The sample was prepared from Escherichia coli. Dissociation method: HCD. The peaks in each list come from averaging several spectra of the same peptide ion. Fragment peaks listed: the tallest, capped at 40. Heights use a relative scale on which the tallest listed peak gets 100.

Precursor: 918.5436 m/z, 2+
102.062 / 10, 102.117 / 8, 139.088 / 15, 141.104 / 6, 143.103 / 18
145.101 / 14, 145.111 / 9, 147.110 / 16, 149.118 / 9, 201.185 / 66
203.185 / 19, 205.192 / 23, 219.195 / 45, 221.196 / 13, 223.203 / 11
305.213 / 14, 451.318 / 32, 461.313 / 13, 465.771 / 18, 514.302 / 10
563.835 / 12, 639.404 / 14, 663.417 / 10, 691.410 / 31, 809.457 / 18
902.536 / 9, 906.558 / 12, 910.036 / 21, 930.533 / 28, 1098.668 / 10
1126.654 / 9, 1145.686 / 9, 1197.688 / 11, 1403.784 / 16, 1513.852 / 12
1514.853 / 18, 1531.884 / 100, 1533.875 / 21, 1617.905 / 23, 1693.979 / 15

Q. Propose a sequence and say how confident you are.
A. [iTRAQ8plex]-RTEPAAPVASTK[iTRAQ8plex] - confident

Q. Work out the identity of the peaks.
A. 305.213 [cleaved tag], 451.318 [y(1)], 461.313 [b(1)], 465.771 [b(6)^2], 514.302 [b(7)^2], 563.835 [b(8)^2], 639.404 [y(3)], 663.417 [a(3)], 691.410 [b(3)], 902.536 [a(6)], 906.558 [y(6)], 910.036 [prec-NH3^2], 930.533 [b(6)], 1098.668 [a(8)], 1126.654 [b(8)], 1145.686 [y(9)], 1197.688 [b(9)]

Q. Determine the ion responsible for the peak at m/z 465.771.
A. The signal at m/z 465.771 is annotated b(6)^2: the first 6 residues (RTEPAA), charge 2+.